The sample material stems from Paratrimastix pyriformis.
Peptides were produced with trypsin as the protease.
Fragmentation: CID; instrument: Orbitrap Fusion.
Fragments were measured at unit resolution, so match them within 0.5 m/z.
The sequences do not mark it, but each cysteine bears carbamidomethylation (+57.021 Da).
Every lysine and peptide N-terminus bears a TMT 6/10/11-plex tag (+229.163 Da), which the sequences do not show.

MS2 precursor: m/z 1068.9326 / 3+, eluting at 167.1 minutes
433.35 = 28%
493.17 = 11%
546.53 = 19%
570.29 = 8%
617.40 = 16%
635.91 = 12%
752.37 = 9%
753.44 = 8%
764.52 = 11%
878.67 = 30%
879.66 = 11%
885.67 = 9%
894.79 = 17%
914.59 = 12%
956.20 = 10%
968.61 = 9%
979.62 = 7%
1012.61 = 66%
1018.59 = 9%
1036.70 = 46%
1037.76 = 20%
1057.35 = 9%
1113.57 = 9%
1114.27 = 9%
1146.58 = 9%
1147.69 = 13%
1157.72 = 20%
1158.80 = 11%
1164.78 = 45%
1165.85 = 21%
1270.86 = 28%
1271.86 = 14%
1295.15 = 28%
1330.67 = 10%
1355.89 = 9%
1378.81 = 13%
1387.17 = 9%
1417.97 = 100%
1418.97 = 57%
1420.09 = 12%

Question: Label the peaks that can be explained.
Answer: 433.35 -> y2 +GK, 546.53 -> y3 +L, 617.40 -> y4 +A, 764.52 -> y5 +F, 878.67 -> y6 +N, 979.62 -> y7 +T, 1036.70 -> y8 +G, 1164.78 -> y9 +Q, 1378.81 -> y11 +TL, 894.79 -> y15^2+, 1146.58 -> y20^2+, 914.59 -> b6, 1157.72 -> b9 +GSV, 1270.86 -> b10 +L, 635.91 -> b10^2+, 1417.97 -> b11 +F, 1113.57 -> b19^2+, 1295.15 -> b22^2+ +TNF, 1330.67 -> b23^2+ +A, 1387.17 -> b24^2+ +L, 1018.59 -> y8-18, 1147.69 -> y9-17, 885.67 -> y15-18^2+, 879.66 -> y6 isotope, 1037.76 -> y8 isotope, 1158.80 -> b9 isotope, 1165.85 -> y9 isotope, 1271.86 -> b10 isotope, 1418.97 -> b11 isotope

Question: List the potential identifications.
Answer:
1. QPTAWTGSVLFPQIATLQGTNFALGK (prob. 0.99)

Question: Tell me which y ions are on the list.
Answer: y2, y3, y4, y5, y6, y7, y8, y9, y11, y15 and y20.

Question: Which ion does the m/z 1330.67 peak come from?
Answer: m/z 1330.67 is assigned as b23^2+, that is, the first 23 residues (QPTAWTGSVLFPQIATLQGTNFA), charge 2+.

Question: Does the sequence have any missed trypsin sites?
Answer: None.